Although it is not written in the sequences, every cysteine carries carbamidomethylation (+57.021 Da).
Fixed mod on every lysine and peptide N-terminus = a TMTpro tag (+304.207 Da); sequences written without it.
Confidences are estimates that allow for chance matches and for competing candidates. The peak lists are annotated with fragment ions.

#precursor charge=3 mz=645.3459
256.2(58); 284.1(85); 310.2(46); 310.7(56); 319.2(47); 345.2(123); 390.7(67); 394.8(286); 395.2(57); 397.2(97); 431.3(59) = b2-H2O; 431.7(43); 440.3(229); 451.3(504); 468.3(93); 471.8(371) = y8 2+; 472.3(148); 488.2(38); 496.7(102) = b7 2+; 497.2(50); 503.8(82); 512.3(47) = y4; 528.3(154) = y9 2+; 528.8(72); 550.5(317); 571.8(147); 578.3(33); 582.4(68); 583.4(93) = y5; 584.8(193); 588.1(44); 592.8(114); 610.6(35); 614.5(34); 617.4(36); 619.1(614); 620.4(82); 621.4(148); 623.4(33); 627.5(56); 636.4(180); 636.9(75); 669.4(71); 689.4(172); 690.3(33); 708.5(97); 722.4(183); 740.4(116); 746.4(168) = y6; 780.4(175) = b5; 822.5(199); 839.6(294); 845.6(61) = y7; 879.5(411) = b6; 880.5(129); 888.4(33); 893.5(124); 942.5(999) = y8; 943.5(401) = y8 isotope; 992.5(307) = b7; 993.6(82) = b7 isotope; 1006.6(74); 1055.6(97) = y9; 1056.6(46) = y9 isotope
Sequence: GSNGCVLPVYASHLR
Confidence: 0.99
Protein match: Regulatory protein (KY5_5875c, A0A291QHH1) | Protein positions: 225-239 | Protein's organism: Streptomyces formicae | Neutral mass: 1933.016 Da | Order not shown by the fragments: G1-C5, S12-R15

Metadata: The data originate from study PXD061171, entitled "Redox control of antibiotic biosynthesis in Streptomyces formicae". Sample organism: Streptomyces formicae. The peptides result from digestion with trypsin. The measurements used Orbitrap Eclipse as the mass spectrometer and CID for fragmentation. Fragment tolerance: 0.5 m/z.